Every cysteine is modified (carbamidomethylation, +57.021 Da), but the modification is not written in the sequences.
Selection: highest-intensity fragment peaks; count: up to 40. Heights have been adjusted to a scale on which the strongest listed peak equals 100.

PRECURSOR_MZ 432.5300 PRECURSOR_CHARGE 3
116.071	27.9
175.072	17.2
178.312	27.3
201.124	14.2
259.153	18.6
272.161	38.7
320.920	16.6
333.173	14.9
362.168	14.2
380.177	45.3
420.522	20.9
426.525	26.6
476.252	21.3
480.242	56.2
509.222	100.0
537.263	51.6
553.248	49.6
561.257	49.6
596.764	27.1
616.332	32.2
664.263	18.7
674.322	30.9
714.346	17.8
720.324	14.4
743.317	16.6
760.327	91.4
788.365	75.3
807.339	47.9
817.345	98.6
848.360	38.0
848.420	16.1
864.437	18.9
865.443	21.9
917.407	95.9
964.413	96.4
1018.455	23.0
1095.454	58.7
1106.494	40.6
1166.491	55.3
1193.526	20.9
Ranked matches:
- SSSTENHGFMAK: 0.99
Formula: C53H82N16O20S; Precursor mass error: +5.4 ppm; Explained intensity: 73%; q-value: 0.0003; Neutral mass: 1294.568 Da
Ion assignments: 561.26: y10 2+ | 333.17: z3 | 480.24: z4 | 537.26: z5 | 674.32: z6 | 788.37: z7 | 917.41: z8 | 1018.46: z9 | 553.25: z10 2+ | 596.76: z11 2+ | 175.07: b2 | 380.18: c4 | 509.22: c5 | 760.33: c7 | 817.35: c8 | 964.41: c9 | 1095.45: c10 | 1166.49: c11 | 201.12: y2-NH3 | 1106.49: z10+H | 1193.53: z11+H | 426.53: precursor-H2O 3+

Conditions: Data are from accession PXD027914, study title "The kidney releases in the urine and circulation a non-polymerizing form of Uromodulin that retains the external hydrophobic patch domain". Source species: Homo sapiens. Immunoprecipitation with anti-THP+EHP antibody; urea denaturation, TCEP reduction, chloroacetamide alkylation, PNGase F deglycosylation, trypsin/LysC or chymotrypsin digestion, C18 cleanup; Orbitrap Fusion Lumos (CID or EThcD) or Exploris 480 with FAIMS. Sample details: method: Orbitrap Fusion Lumos, trypsin digest, EThcD. Cleaved with trypsin. Fragmentation = EThcD.